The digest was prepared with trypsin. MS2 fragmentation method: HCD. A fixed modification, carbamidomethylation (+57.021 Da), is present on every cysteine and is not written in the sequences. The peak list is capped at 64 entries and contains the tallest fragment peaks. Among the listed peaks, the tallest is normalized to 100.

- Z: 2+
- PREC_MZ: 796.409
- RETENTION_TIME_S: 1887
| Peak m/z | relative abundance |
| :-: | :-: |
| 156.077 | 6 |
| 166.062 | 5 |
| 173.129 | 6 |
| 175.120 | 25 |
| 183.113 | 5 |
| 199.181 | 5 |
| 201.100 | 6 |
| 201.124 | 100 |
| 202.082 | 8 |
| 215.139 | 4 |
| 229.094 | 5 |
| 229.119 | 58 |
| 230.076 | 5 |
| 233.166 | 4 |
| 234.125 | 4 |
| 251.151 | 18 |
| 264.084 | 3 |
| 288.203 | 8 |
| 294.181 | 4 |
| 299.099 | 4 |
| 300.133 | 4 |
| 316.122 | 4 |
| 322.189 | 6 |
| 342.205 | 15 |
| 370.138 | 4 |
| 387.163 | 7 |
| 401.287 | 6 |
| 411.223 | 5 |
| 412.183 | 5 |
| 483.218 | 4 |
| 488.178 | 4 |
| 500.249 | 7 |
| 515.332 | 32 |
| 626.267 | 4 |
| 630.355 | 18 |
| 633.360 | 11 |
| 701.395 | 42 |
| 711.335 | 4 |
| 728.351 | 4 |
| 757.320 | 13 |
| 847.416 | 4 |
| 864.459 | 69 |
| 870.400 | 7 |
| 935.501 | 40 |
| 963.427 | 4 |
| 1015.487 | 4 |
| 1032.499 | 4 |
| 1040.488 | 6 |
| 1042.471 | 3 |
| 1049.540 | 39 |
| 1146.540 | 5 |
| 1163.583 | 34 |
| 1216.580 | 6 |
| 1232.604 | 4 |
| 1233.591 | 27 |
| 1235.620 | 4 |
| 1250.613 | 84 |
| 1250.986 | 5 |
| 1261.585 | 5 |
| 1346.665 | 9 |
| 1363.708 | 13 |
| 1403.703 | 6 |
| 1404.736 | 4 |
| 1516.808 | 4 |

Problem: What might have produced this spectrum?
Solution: {"DIISNNAYADNLIR": "99%"}

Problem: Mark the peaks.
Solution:
175.120 → y1
288.203 → y2
401.287 → y3
515.332 → y4
630.355 → y5
701.395 → y6
864.459 → y7
935.501 → y8
1049.540 → y9
1163.583 → y10
1250.613 → y11
1363.708 → y12
229.119 → b2
342.205 → b3
728.351 → b7
1232.604 → y11-H2O
1233.591 → y11-NH3
1346.665 → y12-NH3
411.223 → b4-H2O
711.335 → b7-NH3
201.124 → a2
201.100 → int. NN-CO
202.082 → int. SN
229.094 → int. NN
230.076 → int. DN
300.133 → int. NNA
387.163 → int. SNNA

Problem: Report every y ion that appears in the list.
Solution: y1, y2, y3, y4, y5, y6, y7, y8, y9, y10, y11 and y12.

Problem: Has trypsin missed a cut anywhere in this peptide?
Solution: None were missed.

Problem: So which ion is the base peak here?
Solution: m/z 201.124, ion a2, the first 2 residues (DI), charge 1+, minus CO.